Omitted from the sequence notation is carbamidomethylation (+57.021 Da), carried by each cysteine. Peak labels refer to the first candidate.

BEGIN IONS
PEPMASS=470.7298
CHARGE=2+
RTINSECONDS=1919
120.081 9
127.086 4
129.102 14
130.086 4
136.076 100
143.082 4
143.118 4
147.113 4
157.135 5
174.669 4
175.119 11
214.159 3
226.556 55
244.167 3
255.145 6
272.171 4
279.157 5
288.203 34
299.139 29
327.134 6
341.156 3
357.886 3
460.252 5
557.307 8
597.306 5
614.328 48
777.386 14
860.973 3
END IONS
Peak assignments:
136.076: imm(Y)
614.328: y6+
288.203: y2+
299.139: a2+
777.386: y7+
175.119: y1+
557.307: y5+
327.134: b2+
460.252: y4+
597.306: y6-NH3+
279.157: y5++
Peptide candidates:
1) YYGPGDIR - 99%
Monoisotopic mass: 939.4450 Da
Intensity explained: 67%
Backbone bonds with an ion: 6 of 7
Neutral mass: 939.445 Da
Order taken from the database: G5-D6

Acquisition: The biological material was derived from Fomitopsis pinicola. Proteolytic enzyme: trypsin. Measured on Orbitrap Exploris 480.